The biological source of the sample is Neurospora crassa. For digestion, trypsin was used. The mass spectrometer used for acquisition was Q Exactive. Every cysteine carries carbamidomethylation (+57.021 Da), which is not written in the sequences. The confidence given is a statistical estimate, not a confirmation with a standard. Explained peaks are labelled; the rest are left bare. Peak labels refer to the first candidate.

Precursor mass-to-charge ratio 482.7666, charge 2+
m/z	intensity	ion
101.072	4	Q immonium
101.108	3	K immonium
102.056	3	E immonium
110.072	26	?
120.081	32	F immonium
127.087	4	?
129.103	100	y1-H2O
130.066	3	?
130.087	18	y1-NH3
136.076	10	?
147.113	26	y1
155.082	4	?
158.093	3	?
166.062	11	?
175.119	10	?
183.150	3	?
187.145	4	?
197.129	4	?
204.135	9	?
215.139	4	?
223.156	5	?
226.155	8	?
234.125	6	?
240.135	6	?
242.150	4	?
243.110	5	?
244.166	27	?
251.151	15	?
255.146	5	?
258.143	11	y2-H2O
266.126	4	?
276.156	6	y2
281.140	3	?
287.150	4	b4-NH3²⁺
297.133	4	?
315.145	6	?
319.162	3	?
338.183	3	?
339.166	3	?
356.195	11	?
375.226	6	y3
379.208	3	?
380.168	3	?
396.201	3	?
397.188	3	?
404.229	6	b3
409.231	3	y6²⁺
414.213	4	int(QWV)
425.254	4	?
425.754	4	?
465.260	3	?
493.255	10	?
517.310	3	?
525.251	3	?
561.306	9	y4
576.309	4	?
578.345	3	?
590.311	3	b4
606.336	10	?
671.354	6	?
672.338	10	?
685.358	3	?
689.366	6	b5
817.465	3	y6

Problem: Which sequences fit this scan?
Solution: {"FKQWVEK": "near certain"}

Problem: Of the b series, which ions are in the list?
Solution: b3, b4 and b5.